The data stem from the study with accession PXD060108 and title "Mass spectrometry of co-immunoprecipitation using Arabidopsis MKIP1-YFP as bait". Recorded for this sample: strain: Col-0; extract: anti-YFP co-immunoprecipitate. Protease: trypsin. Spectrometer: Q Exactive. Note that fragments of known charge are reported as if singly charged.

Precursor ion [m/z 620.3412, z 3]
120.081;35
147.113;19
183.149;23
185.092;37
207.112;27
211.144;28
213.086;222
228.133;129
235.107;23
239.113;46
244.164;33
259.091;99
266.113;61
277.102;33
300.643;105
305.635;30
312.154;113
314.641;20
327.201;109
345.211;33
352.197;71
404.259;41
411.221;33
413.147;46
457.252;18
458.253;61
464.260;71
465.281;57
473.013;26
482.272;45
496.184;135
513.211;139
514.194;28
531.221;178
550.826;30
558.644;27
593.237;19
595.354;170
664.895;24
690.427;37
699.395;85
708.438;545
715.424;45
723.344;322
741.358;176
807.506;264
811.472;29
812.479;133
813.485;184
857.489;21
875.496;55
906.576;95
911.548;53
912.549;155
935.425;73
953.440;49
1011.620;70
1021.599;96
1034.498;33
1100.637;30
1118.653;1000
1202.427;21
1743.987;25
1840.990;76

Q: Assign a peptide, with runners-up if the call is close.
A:
1) QGPM(ox)TPLPDVVIIHTPK (confidence 0.99)

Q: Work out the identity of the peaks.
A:
147.113 y1
244.164 y2
345.211 y3
482.272 y4
595.354 y5
708.438 y6
807.506 y7
404.259 y7(2+)
906.576 y8
1021.599 y9
1118.653 y10
664.895 y12(2+)
715.424 y13(2+)
558.644 y15(3+)
531.221 b5
741.358 b7
953.440 b9
327.201 y3-18
464.260 y4-18
690.427 y6-18
1100.637 y10-18
550.826 y10-18(2+)
266.113 b3-17
413.147 b4-17
513.211 b5-18
514.194 b5-17
723.344 b7-18
935.425 b9-18
1034.498 b10-18
183.149 int(PL-28)
185.092 int(PD-28)
211.144 int(PL)
213.086 int(PD)
239.113 int(HT)
312.154 int(PDV)
352.197 int(IHT)
411.221 int(PDVV)
465.281 int(IIHT)